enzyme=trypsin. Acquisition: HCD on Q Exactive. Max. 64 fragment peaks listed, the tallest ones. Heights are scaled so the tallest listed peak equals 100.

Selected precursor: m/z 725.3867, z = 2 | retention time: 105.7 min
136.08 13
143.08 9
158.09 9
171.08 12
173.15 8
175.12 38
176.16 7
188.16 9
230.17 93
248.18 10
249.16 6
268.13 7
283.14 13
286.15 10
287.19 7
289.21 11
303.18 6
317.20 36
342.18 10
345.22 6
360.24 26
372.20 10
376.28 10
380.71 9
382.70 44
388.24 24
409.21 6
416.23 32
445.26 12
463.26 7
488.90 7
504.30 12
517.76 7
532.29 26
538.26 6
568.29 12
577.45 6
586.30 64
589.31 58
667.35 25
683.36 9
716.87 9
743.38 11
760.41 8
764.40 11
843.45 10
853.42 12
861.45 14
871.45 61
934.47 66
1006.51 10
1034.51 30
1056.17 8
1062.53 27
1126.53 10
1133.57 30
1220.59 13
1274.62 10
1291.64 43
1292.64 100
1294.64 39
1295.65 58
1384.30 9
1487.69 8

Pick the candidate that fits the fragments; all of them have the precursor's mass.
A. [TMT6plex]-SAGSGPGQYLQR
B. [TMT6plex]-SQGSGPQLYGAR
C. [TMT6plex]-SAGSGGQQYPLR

Select A ([TMT6plex]-SAGSGPGQYLQR). Matched b and y ions per candidate: 15 for A, 9 for B and 9 for C.

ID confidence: 0.99
Annotated peaks: immonium Y = 136.08 | y1-NH3 = 158.09 | y1 = 175.12 | whole tag = 230.17 | int PGQ = 283.14 | y2-NH3 = 286.15 | a1 = 289.21 | y2 = 303.18 | b1 = 317.20 | a2 = 360.24 | y6 2+ = 382.70 | b2 = 388.24 | b3 = 445.26 | a4 = 504.30 | b4 = 532.29 | b5 = 589.31 | p-NH3 2+ = 716.87 | b7 = 743.38 | y6 = 764.40 | a8 = 843.45 | y7 = 861.45 | b8 = 871.45 | a9 = 1006.51 | b9 = 1034.51 | y10 = 1062.53 | y11 = 1133.57